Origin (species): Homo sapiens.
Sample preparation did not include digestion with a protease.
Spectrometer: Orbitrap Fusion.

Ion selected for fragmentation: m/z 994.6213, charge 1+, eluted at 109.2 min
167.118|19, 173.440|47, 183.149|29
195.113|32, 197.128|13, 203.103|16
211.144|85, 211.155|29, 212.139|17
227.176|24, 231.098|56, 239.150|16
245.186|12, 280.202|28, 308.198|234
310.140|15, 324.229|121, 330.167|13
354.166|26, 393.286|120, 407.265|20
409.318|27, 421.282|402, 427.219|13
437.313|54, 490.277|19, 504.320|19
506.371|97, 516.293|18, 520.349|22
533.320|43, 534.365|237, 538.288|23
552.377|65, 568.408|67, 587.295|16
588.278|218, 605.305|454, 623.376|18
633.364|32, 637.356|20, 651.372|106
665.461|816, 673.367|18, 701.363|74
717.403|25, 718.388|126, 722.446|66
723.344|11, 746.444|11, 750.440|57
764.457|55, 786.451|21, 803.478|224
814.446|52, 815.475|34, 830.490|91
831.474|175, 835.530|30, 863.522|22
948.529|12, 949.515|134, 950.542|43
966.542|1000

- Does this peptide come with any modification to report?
  Negative.

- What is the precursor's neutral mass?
  (m/z − 1.00728) × 1 = 993.614 Da.

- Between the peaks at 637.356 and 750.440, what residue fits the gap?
  Taking the difference yields 113.084, in agreement with leucine or isoleucine (L/I), residue mass 113.084.

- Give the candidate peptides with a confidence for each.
  #1 TEVPPLLLI [0.95]

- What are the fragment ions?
  203.10: a2 | 227.18: y2-H2O | 231.10: b2 | 245.19: y2 | 330.17: b3 | 427.22: b4 | 568.41: y5 | 637.36: b6 | 665.46: y6 | 722.45: a7 | 750.44: b7 | 835.53: a8 | 863.52: b8

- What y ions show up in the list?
  y2, y5 and y6.